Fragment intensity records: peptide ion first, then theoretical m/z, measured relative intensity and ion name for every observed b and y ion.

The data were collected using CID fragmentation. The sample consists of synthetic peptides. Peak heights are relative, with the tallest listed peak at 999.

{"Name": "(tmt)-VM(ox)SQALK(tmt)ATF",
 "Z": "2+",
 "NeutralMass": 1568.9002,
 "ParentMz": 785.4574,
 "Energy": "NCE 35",
 "x": [702.918, 616.875, 652.394, 329.239, 621.342, 695.429],
 "I": [999, 749, 749, 250, 250, 250],
 "assignment": ["b9^2", "b7^2", "b8^2", "b1", "y9^2", "y4"]}

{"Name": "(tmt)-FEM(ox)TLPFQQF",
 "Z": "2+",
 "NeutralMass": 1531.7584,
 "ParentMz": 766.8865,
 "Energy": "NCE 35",
 "x": [867.448, 666.325, 1239.628, 1111.570, 294.145, 422.203, 653.317, 506.281, 754.364, 779.409],
 "I": [999, 829, 70, 60, 20, 20, 20, 10, 10, 10],
 "assignment": ["b5", "y5", "b8", "b7", "y2", "y3", "b3", "b2", "b4", "y6"]}

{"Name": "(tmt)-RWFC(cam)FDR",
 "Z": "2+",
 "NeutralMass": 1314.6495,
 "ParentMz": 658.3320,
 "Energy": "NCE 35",
 "x": [1141.545, 571.276, 930.393, 386.271, 572.351, 597.245, 744.313, 437.214, 1026.518, 513.763, 719.419],
 "I": [999, 609, 150, 80, 70, 40, 30, 20, 20, 10, 10],
 "assignment": ["b6", "b6^2", "y6", "b1", "b2", "y4", "y5", "y3", "b5", "b5^2", "b3"]}

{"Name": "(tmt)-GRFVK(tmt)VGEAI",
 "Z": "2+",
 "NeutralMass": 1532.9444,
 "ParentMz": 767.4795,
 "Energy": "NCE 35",
 "x": [666.414, 701.932, 689.430, 573.382, 523.847, 601.892, 1091.666, 845.529, 443.293, 944.598, 624.387, 1046.688, 590.361],
 "I": [999, 340, 160, 140, 100, 90, 60, 50, 30, 30, 20, 20, 10],
 "assignment": ["b8^2", "b9^2", "b4", "b6^2", "b5^2", "b7^2", "y8", "y6", "b2", "y7", "y9^2", "b5", "b3"]}

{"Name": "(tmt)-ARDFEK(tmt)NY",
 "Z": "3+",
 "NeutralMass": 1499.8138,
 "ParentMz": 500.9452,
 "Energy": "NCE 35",
 "x": [286.671, 653.382, 424.727, 465.250, 457.308, 572.335, 929.493, 229.158, 301.207, 603.356, 782.425, 848.446, 360.206, 600.814, 660.377, 182.081, 296.124, 391.716],
 "I": [999, 615, 384, 346, 269, 269, 269, 192, 154, 115, 115, 115, 77, 77, 77, 38, 38, 38],
 "assignment": ["b3^2", "y3", "b5^2", "y5^2", "b2", "b3", "y5", "b2^2", "b1", "b6^2", "y4", "b5", "b4^2", "y7^2", "b7^2", "y1", "y2", "y4^2"]}

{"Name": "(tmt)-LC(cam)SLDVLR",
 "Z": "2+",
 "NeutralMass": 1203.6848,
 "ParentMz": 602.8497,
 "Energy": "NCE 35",
 "x": [818.428, 387.271, 917.496, 1030.580, 862.445, 343.254, 703.401, 503.285, 175.119, 590.317, 702.414, 288.203, 502.298, 615.382],
 "I": [999, 669, 240, 180, 140, 100, 90, 70, 60, 60, 50, 30, 30, 20],
 "assignment": ["b5", "y3", "b6", "b7", "y7", "b1", "b4", "b2", "y1", "b3", "y6", "y2", "y4", "y5"]}

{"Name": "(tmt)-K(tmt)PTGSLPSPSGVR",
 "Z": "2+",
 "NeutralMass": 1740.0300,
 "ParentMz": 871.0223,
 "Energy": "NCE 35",
 "x": [1154.616, 587.428, 1042.666, 699.378, 929.582, 783.966, 734.432, 1226.751, 613.879, 956.516, 1566.926, 515.294, 521.837, 812.462, 785.529, 899.495, 705.922, 842.550, 1057.564, 602.326],
 "I": [999, 559, 160, 150, 80, 70, 60, 60, 50, 50, 50, 40, 40, 40, 30, 30, 20, 20, 20, 10],
 "assignment": ["y12", "b1", "b6", "y7", "b5", "b12^2", "b11^2", "b8", "b8^2", "y10", "b12", "y5", "b6^2", "y8", "b3", "y9", "b10^2", "b4", "y11", "y6"]}